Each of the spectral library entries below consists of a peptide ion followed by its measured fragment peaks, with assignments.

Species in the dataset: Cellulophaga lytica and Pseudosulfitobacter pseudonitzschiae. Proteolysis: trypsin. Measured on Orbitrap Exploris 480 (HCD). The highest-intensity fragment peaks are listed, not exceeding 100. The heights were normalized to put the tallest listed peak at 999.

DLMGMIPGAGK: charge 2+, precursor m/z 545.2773
104.053|250 = immonium M
120.081|30
129.102|113 = y1-18
130.086|13 = y1-17
136.076|16
147.113|22 = y1
156.102|11
175.119|15
183.113|27
186.123|11 = y2-18
187.144|15
189.069|44 = internal MG
200.139|19
201.105|13
201.123|726 = a2
204.135|40 = y2
217.137|24
226.119|27 = internal PGA
228.134|12
229.089|11
229.118|357 = b2
233.611|12
266.150|13
267.136|10
275.172|34 = y3
283.141|43 = internal PGAG
286.140|11
301.153|33
304.098|14
315.137|24
320.110|84 = internal MGM
330.148|24
332.195|33 = y4
360.158|20 = b3
398.174|13
405.201|21
407.217|21
411.235|81
417.179|71 = b4
429.246|999 = y5
431.222|25 = y9^2
433.195|17 = internal LMGM
455.198|11
466.215|16
472.224|43
489.281|36
520.226|12 = a5
524.320|16
527.266|21
542.330|171 = y6
548.218|31 = b5
587.367|11
658.304|11
673.370|70 = y7
730.392|560 = y8
734.434|27
847.480|12
849.462|135
861.432|268 = y9
861.644|13
977.568|13
Conf.: secure

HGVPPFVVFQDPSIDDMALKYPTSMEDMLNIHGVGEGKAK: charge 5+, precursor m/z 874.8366
101.071|44 = immonium Q
116.691|39
120.081|486 = immonium F
129.102|94 = y1-18
136.075|96 = immonium Y
165.102|57
218.150|74 = y2
219.150|61 = internal FV-28
244.093|110 = internal QD
244.634|83 = b5^2
247.144|49 = internal FV
276.135|176 = internal FQ
283.144|155
294.156|88 = b3
311.140|111
318.171|45 = b6^2
342.182|44 = internal PPF
367.703|362 = b7^2
374.133|48
375.202|52 = internal VFQ
391.159|207 = internal FQD
391.212|42 = b4
403.269|45 = y4
404.251|46
413.205|37 = internal DPSI
417.237|278 = b8^2
441.249|90 = internal VPPF
441.744|45 = y9^2
490.228|74 = internal VFQD
490.773|59 = b9^2
528.226|59
540.317|90 = internal PPFVV
574.357|110
589.329|91 = y6
635.331|632 = b6
673.427|86
677.372|72 = y13^2
706.408|55 = a7
734.399|999 = b7
745.419|123 = y8
751.907|32 = b14-18^2
787.640|51
787.888|140
788.133|92
805.481|46
820.496|141
833.468|600 = b8
844.403|49
869.094|38
869.440|53
882.478|156 = y9
891.532|51
912.779|35
930.469|46
948.555|90
950.773|48 = y26^3
951.124|79
971.484|51
980.541|97 = b9
995.562|48 = y10
1007.491|273 = y19^2
1017.543|52
1017.835|67
1043.855|35
1044.179|110
1049.850|683 = y29^3
1062.585|84
1082.186|35
1082.525|96
1088.193|318 = y30^3
1090.514|58
1091.543|51
1109.602|89 = y11
1110.591|38
1124.870|40
1125.203|239
1130.876|113 = y31^3
1134.536|65
1148.082|47
1153.079|89 = y21^2
1153.570|139
1156.588|39
1157.090|111
1159.609|32
1168.552|79
1176.648|76
1177.634|39
1179.896|124 = y32^3
1202.545|37
1209.622|67 = y22^2
1212.925|33 = y33^3
1220.522|45
1223.634|83 = b11
1245.137|37 = y23^2
1310.652|44 = y24^2
1333.579|61
1334.599|40
1368.175|38 = y25^2
1425.685|70 = y26^2
1574.266|55 = y29^2
Conf.: secure

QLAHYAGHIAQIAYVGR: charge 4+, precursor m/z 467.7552
101.071|147 = a1
110.072|175 = immonium H
113.071|48
120.081|72
129.103|116
131.082|137
136.076|457 = immonium Y
141.066|48
143.118|82
147.113|116
158.093|58 = y1-17
159.077|196
171.113|105
173.129|66
175.119|124 = y1
183.113|53
189.088|39
191.085|54
197.129|45
198.088|99
200.139|252
201.123|52
214.154|70 = a2
215.115|41 = y2-17
228.136|61
232.141|180 = y2
234.144|50
235.146|96
261.156|68
301.189|76
313.189|44 = b3
314.185|57 = y3-17
331.210|375 = y3
382.202|64
383.243|43
385.754|48
391.538|104
397.541|44 = b11^3
408.226|129
416.716|84
417.209|153
425.717|38
430.714|229 = b8-18^2
431.207|374 = b8-17^2
432.225|40
433.220|62 = b4-17
434.264|122
436.257|55
439.714|160 = b8^2
450.245|50 = b4
458.274|137
473.752|53
482.273|55
487.256|104 = b9-18^2
487.750|172 = b9-17^2
494.181|51
494.273|999 = y4
496.258|129 = b9^2
522.776|178 = b10-18^2
523.266|238 = b10-17^2
531.284|45
531.777|372 = b10^2
540.293|62
548.346|76
565.310|516 = y5
573.305|96
573.799|76
578.310|71
581.811|61
586.805|188 = b11-18^2
587.296|487 = b11-17^2
595.808|351 = b11^2
604.365|228
605.370|483
620.832|41
635.346|96
643.827|55 = b12-17^2
675.345|47
678.403|121 = y6
679.375|48
715.438|48
717.454|40
718.457|58
741.400|93
742.422|80
764.393|92
774.471|54
775.479|410
805.377|38
806.451|54 = y7
821.416|530
842.476|46
843.469|55
860.435|45
861.401|131 = b8-17
877.484|60 = y8
878.446|75
974.495|38 = b9-17
1045.532|49 = b10-17
1062.543|45 = b10
Conf.: secure

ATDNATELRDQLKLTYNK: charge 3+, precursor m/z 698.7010
100.076|193
106.838|33
106.893|32
110.060|47
110.072|40
127.087|110
129.102|281 = y1-18
130.086|57 = y1-17
136.075|45 = immonium Y
145.097|473 = a2
147.113|116 = y1
155.082|145 = b2-18
173.092|337 = b2
181.110|32
189.087|33 = internal TD-28
209.104|106
217.082|67 = internal TD
226.119|44
230.077|78 = internal DN
244.130|39 = y2-17
261.156|166 = y2
270.109|162 = b3-18
288.119|56 = b3
301.113|39 = internal DNA
326.208|38
331.125|46 = internal TDN
357.140|67
369.225|56
374.156|66
385.135|61 = b4-17
402.162|92 = b4
424.219|115 = y3
428.179|58
456.172|52 = b5-17
473.198|101 = b5
525.266|174 = y4
544.272|66
550.282|42
551.330|78
602.993|56 = y15^3
603.327|88 = y15^3 isotope
635.362|37
635.660|54
638.351|191 = y5
641.341|123 = y16^3
663.342|51
669.019|60
669.351|114
670.006|37
672.343|37
672.677|50
675.022|178 = y17^3
677.287|34
678.352|49
681.345|55
687.023|78
687.680|34
692.700|84 = precursor-18^3
693.027|265 = precursor-17^3
696.404|188 = y11^2
738.887|32
752.420|47 = y12-17^2
752.912|35
760.926|168 = y12^2
766.447|99 = y6
800.396|32
802.445|54 = y13-18^2
802.940|111 = y13-17^2
811.450|629 = y13^2
831.430|42
837.962|38 = y14-18^2
838.463|92 = y14-17^2
846.969|394 = y14^2
887.457|36
888.950|39
894.986|54 = y15-18^2
895.480|159 = y15-17^2
897.455|40
903.992|433 = y15^2
943.993|47
944.474|65
952.500|107 = y16-18^2
952.993|342 = y16-17^2
961.504|999 = y16^2
966.982|48
974.988|45
984.545|37
994.513|39
1003.044|40
1003.516|74 = y17-17^2
1012.030|134 = y17^2
1017.034|38
1017.513|115
1041.543|32
1123.620|68
1156.559|45
1169.624|34
1188.612|72
1284.672|36
1328.650|32 = b12
Conf.: secure

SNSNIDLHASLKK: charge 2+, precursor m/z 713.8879
110.072|33 = immonium H
115.051|38
119.082|54
129.102|350 = y1-18
129.114|32
130.086|73 = y1-17
136.076|31
138.055|62
147.113|217 = y1
157.061|79
174.087|50 = a2
175.119|44
183.149|51
185.056|43 = b2-17
202.082|363 = b2
204.135|37
214.071|35
226.154|89
230.114|90
242.151|94
244.166|999
251.102|35
257.198|36 = y2-18
271.105|40 = b3-18
275.208|109 = y2
289.114|74 = b3
310.177|44
311.178|46
335.176|88
341.110|44
341.186|30
357.176|119
358.133|31
359.194|104
380.144|72
385.146|80 = b4-18
386.131|80 = b4-17
388.294|31 = y3
403.158|156 = b4
409.220|36 = internal LHAS
426.206|37
430.197|30 = internal SNID
442.266|41
455.267|48
464.220|31
470.259|179
472.281|56
475.323|149 = y4
487.182|38
488.247|58 = a5
499.215|52 = b5-17
516.241|87 = b5
539.232|31
546.362|159 = y5
569.834|89 = y10^2
599.290|252
604.345|34 = y11-18^2
604.837|59 = y11-17^2
613.351|293 = y11^2
614.243|32 = b6-17
631.271|32 = b6
637.329|36
649.836|33
653.335|47
661.862|47 = y12-17^2
667.346|33
669.317|49
670.370|97 = y12^2
675.856|185
679.312|67
680.298|48
683.422|260 = y6
684.415|48
686.348|32
687.355|42
695.424|81
696.382|172
696.866|69
697.313|227
704.883|168 = precursor-18^2
705.376|426 = precursor-17^2
765.444|33
796.504|244 = y7
853.419|34 = a8
881.422|76 = b8
893.513|43 = y8-18
911.533|616 = y8
952.437|103 = b9
987.432|143
1024.613|218 = y9
1039.491|61 = b10
1079.579|33
1100.500|40
1134.557|79 = b11-18
1138.657|119 = y10
1152.563|79 = b11
1197.567|206
1208.684|40
1225.695|238 = y11
1280.661|68 = b12
Conf.: secure